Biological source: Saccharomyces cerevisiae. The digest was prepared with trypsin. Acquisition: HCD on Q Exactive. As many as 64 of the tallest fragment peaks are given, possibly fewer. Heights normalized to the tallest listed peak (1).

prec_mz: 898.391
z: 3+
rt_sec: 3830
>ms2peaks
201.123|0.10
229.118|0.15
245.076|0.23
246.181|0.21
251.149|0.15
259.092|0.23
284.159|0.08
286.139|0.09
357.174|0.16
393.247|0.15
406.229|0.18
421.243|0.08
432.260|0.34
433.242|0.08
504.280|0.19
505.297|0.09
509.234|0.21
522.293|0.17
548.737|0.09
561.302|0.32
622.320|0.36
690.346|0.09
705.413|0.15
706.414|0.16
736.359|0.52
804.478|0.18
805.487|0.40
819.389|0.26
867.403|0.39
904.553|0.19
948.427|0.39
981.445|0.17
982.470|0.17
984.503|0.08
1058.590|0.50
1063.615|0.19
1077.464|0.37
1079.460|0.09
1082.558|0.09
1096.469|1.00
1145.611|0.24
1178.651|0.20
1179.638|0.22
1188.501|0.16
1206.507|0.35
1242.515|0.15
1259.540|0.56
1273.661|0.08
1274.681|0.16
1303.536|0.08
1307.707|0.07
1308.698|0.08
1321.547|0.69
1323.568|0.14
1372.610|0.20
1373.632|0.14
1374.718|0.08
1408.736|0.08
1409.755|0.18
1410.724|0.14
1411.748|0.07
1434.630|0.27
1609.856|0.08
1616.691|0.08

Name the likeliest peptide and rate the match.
{"HLEELNMNDYLDEEEEEEWVK": 0.99}

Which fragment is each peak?
- 246.181: y2
- 432.260: y3
- 561.302: y4
- 690.346: y5
- 819.389: y6
- 948.427: y7
- 1077.464: y8
- 1206.507: y9
- 1321.547: y10
- 1434.630: y11
- 251.149: b2
- 509.234: b4
- 622.320: b5
- 736.359: b6
- 867.403: b7
- 981.445: b8
- 1096.469: b9
- 548.737: b9(2+)
- 1259.540: b10
- 1372.610: b11
- 1616.691: b13
- 1188.501: y9-H2O
- 1303.536: y10-H2O
- 1079.460: b9-NH3
- 1242.515: b10-NH3
- 201.123: LD-CO internal
- 229.118: LD internal
- 245.076: DE internal
- 259.092: EE internal
- 357.174: ELN internal

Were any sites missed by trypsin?
No, none.

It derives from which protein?
Something about silencing protein 10 (SAS10, Q12136), residues 155 to 175.

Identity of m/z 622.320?
For m/z 622.320, the assignment is b5: the first 5 residues (HLEEL), charge 1+.